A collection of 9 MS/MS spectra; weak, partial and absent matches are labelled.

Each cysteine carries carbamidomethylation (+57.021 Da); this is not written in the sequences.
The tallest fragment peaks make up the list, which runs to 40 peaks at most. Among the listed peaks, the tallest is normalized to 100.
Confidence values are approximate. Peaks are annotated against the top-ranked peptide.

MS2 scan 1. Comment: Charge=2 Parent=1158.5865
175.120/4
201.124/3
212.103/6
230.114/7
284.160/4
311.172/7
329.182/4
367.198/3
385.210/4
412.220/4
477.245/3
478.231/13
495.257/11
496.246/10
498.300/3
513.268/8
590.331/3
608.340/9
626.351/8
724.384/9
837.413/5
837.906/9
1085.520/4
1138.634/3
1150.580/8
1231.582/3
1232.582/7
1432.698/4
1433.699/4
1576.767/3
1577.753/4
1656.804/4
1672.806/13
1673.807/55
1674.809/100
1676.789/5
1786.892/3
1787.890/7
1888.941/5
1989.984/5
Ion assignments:
m/z 175.120: y1
m/z 212.103: b2-H2O
m/z 230.114: b2
m/z 311.172: b3-H2O
m/z 329.182: b3
m/z 412.220: b4-H2O
m/z 513.268: b5-H2O
m/z 626.351: b6-H2O
m/z 724.384: y6
m/z 1231.582: y11
m/z 1672.806: y16
Proposed peptide: QTVTTLPGSSIFSSADSFAMIR
Certainty: 90%
Lower-ranked matches: -
PTMs: none
Formula: C101H162N26O34S
Intensity explained: 19%

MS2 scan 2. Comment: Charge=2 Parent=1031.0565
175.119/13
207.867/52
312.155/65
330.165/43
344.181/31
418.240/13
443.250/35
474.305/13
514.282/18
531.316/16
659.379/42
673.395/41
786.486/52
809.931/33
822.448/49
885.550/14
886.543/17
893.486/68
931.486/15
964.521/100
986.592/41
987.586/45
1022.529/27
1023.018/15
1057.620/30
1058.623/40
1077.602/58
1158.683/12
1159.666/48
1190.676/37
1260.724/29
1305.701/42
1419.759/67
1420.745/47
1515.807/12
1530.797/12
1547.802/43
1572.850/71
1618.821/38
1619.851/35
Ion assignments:
m/z 312.155: b3-H2O
m/z 330.165: b3
m/z 344.181: int. TEL
m/z 418.240: y3
m/z 443.250: b4
m/z 514.282: b5
m/z 531.316: y4
m/z 659.379: y5
m/z 809.931: y14++
m/z 822.448: y6
m/z 893.486: y7
m/z 964.521: y8
m/z 1022.529: p-NH3++
m/z 1077.602: y9
m/z 1190.676: y10
m/z 1305.701: y11
m/z 1419.759: y12
m/z 1530.797: b14
m/z 1547.802: y13
Proposed peptide: VTELAQNDLLAAYQLRDK
Certainty: 99%
Lower-ranked matches: -
PTMs: none
Formula: C90H149N25O30
Intensity explained: 54%

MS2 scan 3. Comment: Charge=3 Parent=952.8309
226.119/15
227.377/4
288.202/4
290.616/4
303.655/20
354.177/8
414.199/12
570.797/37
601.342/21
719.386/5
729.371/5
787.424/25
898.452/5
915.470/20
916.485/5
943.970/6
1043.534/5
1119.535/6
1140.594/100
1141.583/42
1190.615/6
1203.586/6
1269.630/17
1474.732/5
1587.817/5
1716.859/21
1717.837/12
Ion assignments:
m/z 226.119: int. PQ
m/z 288.202: y2
m/z 354.177: int. PQQ
m/z 414.199: b4
m/z 570.797: y9++
m/z 601.342: y5
m/z 729.371: b14-NH3++
m/z 787.424: y6
m/z 898.452: y7-NH3
m/z 915.470: y7
m/z 1043.534: y8
m/z 1140.594: y9
m/z 1203.586: b11
m/z 1269.630: y10
m/z 1474.732: b14
m/z 1587.817: b15
m/z 1716.859: b16
Proposed peptide: IANDIAPEHLEISALEPQQWGQQIR
Certainty: 90%
Lower-ranked matches: -
PTMs: none
Formula: C126H198N36O40
Intensity explained: 74%

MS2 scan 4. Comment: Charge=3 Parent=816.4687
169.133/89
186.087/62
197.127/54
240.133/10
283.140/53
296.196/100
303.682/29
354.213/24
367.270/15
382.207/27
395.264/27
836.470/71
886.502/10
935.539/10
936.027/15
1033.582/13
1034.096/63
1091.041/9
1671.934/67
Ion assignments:
m/z 169.133: int. PV-CO
m/z 186.087: b2
m/z 197.127: int. PV
m/z 283.140: b3
m/z 296.196: int. VPV
m/z 354.213: a4
m/z 382.207: b4
m/z 395.264: int. VPVV
m/z 836.470: y16++
m/z 935.539: y18++
m/z 1033.582: y20++
m/z 1671.934: y16
Proposed peptide: ANPVPVVVPIGAEEGFKGVVDLIK
Certainty: 60%
Lower-ranked matches: anything else (40%)

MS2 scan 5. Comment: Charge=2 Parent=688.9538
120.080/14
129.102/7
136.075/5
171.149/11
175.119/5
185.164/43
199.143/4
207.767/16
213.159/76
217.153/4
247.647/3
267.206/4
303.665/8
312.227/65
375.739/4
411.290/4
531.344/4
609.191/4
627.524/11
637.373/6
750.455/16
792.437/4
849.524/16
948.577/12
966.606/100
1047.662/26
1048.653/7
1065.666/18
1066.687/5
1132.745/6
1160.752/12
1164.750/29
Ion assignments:
m/z 185.164: a2
m/z 199.143: y2-H2O
m/z 213.159: b2
m/z 217.153: y2
m/z 312.227: b3
m/z 411.290: b4
m/z 637.373: int. PGRLVN
m/z 966.606: y9
m/z 1047.662: b10
m/z 1048.653: y10-NH3
m/z 1065.666: y10
m/z 1132.745: a11
m/z 1160.752: b11
m/z 1164.750: y11
Proposed peptide: IVVVPGRLVNIVV
Certainty: 90%
Lower-ranked matches: -
PTMs: none
Formula: C65H117N17O15
Intensity explained: 73%

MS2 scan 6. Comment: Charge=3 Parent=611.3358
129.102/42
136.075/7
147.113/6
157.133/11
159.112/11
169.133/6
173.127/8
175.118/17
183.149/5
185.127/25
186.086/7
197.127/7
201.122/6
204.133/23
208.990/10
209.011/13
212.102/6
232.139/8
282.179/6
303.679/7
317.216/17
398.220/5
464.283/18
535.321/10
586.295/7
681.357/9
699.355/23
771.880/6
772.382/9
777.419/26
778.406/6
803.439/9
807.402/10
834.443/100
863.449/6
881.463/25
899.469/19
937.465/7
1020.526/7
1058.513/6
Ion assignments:
m/z 129.102: y1-H2O
m/z 147.113: y1
m/z 157.133: int. IA-CO
m/z 159.112: y3++
m/z 173.127: int. SL-CO
m/z 185.127: int. IA
m/z 186.086: int. GQ
m/z 201.122: int. SL
m/z 204.133: y2
m/z 282.179: int. PIA
m/z 317.216: y3
m/z 398.220: b8-NH3++
m/z 464.283: y4
m/z 535.321: y5
m/z 681.357: b7-H2O
m/z 699.355: b7
m/z 777.419: y8
m/z 834.443: y9
m/z 881.463: b9-H2O
m/z 899.469: b9
Proposed peptide: DSKPIASLSVGGGQAFIGK
Certainty: 99%
Lower-ranked matches: -
PTMs: none
Formula: C81H134N22O26
Intensity explained: 71%

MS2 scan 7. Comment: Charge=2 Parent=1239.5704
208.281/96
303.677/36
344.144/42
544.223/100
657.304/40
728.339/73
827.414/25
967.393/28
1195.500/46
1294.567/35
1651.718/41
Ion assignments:
m/z 344.144: b3
m/z 544.223: b5
m/z 657.304: b6
m/z 728.339: b7
m/z 827.414: b8
m/z 967.393: y9
m/z 1195.500: y11
m/z 1294.567: y12
m/z 1651.718: y15
Proposed peptide: DDLAELAVDELVDLTGM[+15.9949]EEDAAK
Certainty: 90%
Lower-ranked matches: -
PTMs: oxidation on M17
Formula: C103H168N24O44S
Intensity explained: 76%
Protein: Transcription termination/antitermination protein NusA (nusA, A0A2S8IBX2)
Location: 457-479

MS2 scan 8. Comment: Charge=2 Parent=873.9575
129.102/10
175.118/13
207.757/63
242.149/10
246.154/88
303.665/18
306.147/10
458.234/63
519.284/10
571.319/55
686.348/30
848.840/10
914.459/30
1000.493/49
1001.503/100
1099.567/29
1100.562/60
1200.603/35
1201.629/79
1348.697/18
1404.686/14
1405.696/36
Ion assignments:
m/z 175.118: y1
m/z 242.149: b3
m/z 246.154: y2
m/z 458.234: y4
m/z 571.319: y5
m/z 686.348: y6
m/z 1000.493: y9
m/z 1099.567: y10
m/z 1200.603: y11
m/z 1404.686: y13
Proposed peptide: AGLTGFTVSNLDLPDAR
Certainty: 99%
Lower-ranked matches: -
PTMs: none
Formula: C76H123N21O26
Intensity explained: 47%

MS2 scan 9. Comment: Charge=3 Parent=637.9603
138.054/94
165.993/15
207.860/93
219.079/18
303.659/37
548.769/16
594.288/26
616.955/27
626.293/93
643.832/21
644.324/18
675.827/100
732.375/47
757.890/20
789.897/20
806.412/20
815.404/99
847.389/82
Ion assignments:
m/z 219.079: b2
m/z 626.293: y13++
m/z 643.832: y14-CH4SO++
m/z 675.827: y14++
m/z 732.375: y15++
m/z 789.897: y16++
m/z 847.389: y17++
Proposed peptide: AM[+15.9949]DDLVQAAGGGSTSGM[+15.9949]RR
Certainty: 90%
Lower-ranked matches: -
PTMs: oxidation on M2 and oxidation on M17
Formula: C73H126N26O30S2
Intensity explained: 45%

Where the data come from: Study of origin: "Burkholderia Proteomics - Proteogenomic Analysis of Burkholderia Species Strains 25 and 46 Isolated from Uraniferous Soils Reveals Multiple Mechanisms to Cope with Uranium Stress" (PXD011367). Sampled organism(s): Burkholderia sp. H5.7(2011). Sample details: strain: SRS-46; genome: SAMN08567954; material: cells; treatment: uranyl nitrate; dose: 1000 µM uranium; time: 1 day; medium: 4 M medium with 0.04% yeast extract. Digestion was done with trypsin. What were the spectra measured on? Q Exactive.